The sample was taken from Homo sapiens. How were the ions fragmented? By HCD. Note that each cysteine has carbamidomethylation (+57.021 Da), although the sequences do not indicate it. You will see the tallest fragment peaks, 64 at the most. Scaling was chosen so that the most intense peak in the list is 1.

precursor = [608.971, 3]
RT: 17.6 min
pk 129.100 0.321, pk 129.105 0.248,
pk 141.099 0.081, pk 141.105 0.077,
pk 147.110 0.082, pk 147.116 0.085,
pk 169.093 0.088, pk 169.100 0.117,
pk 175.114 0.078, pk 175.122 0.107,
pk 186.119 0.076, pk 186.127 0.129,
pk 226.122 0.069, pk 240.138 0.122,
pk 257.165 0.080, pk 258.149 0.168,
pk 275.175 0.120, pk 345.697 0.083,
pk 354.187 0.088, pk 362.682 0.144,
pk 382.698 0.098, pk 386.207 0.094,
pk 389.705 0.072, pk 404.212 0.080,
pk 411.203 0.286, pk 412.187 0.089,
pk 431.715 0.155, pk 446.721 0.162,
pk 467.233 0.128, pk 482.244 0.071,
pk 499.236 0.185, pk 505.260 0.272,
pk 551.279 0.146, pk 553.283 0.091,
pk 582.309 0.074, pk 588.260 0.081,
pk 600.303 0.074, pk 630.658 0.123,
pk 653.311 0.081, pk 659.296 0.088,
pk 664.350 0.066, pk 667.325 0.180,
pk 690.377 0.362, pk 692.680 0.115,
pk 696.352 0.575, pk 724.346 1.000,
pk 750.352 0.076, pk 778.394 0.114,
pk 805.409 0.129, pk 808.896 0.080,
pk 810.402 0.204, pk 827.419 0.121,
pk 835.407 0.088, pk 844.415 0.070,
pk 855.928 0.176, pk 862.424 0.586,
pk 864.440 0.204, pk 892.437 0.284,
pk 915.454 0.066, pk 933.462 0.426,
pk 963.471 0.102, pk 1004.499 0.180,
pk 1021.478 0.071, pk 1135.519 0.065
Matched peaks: 404.212 y3, 505.260 y4, 690.377 y6, 805.409 y7, 862.424 y8, 431.715 y8^2, 933.462 y9, 467.233 y9^2, 1004.499 y10, 551.279 y11^2, 827.419 y18^2, 855.928 y19^2, 499.236 b7, 653.311 b9, 724.346 b10, 362.682 b10^2, 411.203 b11^2, 892.437 b12, 446.721 b12^2, 963.471 b13, 482.244 b13^2, 1135.519 b15, 386.207 y3-H2O, 844.415 y8-H2O, 915.454 y9-H2O, 588.260 b16-NH3^2, 696.352 a10, 864.440 a12
Possible sequences:
  GGGGGGRPGAPAAGDGKTEQK (confidence 0.99)
Mods: none
Calculated mass: 1823.8874 Da
Explained intensity: 61%
Cleavages seen: 12 of 20
Protein: Heterogeneous nuclear ribonucleoprotein U (HNRNPU, Q00839)
Residues: 218-238
Neutral mass: 1823.891 Da